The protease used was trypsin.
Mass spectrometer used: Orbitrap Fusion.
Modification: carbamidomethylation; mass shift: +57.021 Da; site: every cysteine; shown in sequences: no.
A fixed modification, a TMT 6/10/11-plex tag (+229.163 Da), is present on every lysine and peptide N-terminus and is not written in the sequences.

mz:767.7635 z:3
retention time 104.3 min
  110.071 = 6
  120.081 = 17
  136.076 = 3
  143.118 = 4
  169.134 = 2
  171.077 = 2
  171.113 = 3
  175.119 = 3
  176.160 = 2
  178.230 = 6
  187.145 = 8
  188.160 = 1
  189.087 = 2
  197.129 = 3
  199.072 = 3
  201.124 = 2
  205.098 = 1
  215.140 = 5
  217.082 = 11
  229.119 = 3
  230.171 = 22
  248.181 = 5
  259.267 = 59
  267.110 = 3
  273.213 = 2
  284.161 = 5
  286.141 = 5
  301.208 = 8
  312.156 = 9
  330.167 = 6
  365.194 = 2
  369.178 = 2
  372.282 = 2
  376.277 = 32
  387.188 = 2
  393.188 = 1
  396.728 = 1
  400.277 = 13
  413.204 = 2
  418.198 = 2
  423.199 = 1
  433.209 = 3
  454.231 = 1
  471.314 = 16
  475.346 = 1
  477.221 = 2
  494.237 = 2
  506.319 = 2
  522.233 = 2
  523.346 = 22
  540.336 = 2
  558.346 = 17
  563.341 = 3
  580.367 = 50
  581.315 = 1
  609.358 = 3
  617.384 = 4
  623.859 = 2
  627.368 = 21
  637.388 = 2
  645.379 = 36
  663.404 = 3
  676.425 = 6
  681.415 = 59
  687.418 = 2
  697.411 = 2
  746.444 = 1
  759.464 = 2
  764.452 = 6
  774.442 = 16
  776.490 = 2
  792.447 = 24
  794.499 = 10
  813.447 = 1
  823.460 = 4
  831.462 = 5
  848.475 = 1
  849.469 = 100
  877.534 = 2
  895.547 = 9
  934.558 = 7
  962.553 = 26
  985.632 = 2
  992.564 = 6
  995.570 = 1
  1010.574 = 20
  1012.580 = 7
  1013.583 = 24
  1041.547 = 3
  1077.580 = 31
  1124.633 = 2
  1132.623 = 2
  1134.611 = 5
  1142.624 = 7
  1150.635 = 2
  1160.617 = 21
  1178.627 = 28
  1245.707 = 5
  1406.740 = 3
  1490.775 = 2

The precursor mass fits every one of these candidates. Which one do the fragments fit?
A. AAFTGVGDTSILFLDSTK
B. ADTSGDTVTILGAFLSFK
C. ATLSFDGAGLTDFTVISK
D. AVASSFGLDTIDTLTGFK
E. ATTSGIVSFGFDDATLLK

Option D: AVASSFGLDTIDTLTGFK. Matched b and y ions stand at 2 for A, 4 for B, 2 for C, 18 for D and 3 for E.

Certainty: 99%
Matched peaks: imm F = 120.081, internal VA-CO = 143.118, internal VA = 171.113, internal TI-CO = 187.145, internal DT-CO = 189.087, internal TI-H2O = 197.129, internal DT-H2O = 199.072, internal LD-CO = 201.124, internal FG = 205.098, internal TI = 215.140, internal DT = 217.082, internal LD = 229.119, whole tag = 230.171, a(1) = 273.213, internal GLD = 286.141, b(1) = 301.208, internal LDT-H2O = 312.156, internal LDT = 330.167, a(2) = 372.282, y(1) = 376.277, internal GLDT = 387.188, b(2) = 400.277, internal FGLD = 433.209, b(3) = 471.314, y(2)-NH3 = 506.319, y(2) = 523.346, b(4)-H2O = 540.336, b(4) = 558.346, y(3)-NH3 = 563.341, y(3) = 580.367, a(5) = 617.384, b(5)-H2O = 627.368, b(5) = 645.379, y(4)-H2O = 663.404, y(4) = 681.415, a(6) = 764.452, b(6)-H2O = 774.442, y(5)-H2O = 776.490, b(6) = 792.447, y(5) = 794.499, b(7)-H2O = 831.462, b(7) = 849.469, y(6)-H2O = 877.534, y(6) = 895.547, a(8) = 934.558, b(8) = 962.553, y(7)-H2O = 992.564, y(7) = 1010.574, b(9) = 1077.580, a(10) = 1150.635, b(10)-H2O = 1160.617, b(10) = 1178.627, b(12) = 1406.740